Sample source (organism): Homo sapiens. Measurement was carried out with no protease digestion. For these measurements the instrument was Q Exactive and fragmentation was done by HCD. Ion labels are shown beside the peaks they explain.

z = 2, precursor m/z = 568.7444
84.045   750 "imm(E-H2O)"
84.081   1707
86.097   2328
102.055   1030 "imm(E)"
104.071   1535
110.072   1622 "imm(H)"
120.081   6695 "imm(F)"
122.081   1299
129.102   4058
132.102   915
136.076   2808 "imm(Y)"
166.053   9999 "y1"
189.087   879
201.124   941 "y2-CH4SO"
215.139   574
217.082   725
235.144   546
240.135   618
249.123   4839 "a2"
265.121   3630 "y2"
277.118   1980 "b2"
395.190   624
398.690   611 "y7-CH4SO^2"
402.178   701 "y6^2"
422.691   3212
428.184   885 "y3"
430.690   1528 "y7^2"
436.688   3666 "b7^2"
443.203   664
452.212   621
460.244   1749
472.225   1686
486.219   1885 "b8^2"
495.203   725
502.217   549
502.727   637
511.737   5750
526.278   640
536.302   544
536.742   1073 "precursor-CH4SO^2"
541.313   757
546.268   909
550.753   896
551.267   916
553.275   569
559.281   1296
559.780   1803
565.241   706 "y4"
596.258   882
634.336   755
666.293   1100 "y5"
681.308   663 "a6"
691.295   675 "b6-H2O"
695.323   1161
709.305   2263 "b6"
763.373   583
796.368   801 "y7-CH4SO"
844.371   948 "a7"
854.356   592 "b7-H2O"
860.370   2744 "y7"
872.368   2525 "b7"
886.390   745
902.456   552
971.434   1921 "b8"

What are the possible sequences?
FEGHTHYVM[Oxidation]
Match probability: 99%